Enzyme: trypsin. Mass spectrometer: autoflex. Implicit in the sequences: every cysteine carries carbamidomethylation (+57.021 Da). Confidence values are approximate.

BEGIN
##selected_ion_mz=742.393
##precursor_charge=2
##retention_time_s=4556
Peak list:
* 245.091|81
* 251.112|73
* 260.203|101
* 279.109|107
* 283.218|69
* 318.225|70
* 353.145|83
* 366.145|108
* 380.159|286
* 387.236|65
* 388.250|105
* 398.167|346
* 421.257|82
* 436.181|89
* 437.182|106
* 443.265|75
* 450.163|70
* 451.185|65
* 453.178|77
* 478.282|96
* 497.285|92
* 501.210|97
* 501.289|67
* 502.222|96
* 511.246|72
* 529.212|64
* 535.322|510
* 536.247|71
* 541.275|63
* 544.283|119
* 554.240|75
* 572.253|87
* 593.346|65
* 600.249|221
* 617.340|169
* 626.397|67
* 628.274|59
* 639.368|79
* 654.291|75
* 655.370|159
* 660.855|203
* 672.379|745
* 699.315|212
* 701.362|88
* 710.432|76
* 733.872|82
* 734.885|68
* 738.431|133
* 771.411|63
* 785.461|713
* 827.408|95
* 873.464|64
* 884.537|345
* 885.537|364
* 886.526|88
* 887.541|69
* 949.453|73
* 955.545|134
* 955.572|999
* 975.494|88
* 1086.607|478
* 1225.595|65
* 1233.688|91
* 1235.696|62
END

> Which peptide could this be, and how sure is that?
1. YSFMAVIHFAGLK (0.99)

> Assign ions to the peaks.
366.145 [internal SFM] | 380.159 [b3-H2O] | 388.250 [y4] | 398.167 [b3] | 437.182 [internal SFMA] | 478.282 [y9++] | 497.285 [internal VIHF] | 529.212 [b4] | 535.322 [y5] | 572.253 [a5] | 600.249 [b5] | 617.340 [y11++] | 660.855 [y12++] | 672.379 [y6] | 699.315 [b6] | 733.872 [p-NH3++] | 785.461 [y7] | 884.537 [y8] | 885.537 [y8 iso1] | 949.453 [b8] | 955.572 [y9] | 1086.607 [y10] | 1233.688 [y11]

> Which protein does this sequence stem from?
UDP-glucose 4-epimerase (GALE, Q14376), residues 80 to 92.